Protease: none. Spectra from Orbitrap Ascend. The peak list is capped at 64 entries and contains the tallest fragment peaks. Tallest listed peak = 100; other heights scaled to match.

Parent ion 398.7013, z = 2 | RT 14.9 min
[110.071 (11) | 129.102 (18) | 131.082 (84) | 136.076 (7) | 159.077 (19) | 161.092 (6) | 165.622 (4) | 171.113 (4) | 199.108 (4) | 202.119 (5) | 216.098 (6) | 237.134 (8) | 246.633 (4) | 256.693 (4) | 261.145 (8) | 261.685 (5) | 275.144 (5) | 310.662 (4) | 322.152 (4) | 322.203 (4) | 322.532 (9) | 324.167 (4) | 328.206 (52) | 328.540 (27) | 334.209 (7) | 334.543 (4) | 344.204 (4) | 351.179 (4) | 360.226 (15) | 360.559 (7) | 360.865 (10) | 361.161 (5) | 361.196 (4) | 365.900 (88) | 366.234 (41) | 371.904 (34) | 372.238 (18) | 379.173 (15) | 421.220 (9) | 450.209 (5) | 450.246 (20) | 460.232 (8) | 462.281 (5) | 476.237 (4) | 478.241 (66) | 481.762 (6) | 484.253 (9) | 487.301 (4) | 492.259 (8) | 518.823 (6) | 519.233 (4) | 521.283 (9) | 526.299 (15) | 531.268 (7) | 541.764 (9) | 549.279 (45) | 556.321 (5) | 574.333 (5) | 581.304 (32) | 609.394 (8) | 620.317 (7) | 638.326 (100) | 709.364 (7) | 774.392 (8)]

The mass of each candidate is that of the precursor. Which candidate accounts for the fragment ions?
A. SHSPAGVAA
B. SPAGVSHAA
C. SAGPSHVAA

C

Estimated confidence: high
Interpreted peaks: y(2) +AA = 161.092; y(5) +SHV = 484.253; y(6) +P = 581.304; y(7) +G = 638.326; y(8) +A = 709.364; b(2) +SA = 159.077; b(3) +G = 216.098; y(7)-H2O = 620.317; y(7)-H2O++ = 310.662; b(6)-H2O = 519.233; a(2) = 131.082; PSH internal = 322.152; SHV internal = 324.167; GPSH internal = 379.173; PSHV internal = 421.220; PSHVA internal = 492.259; immonium H = 110.071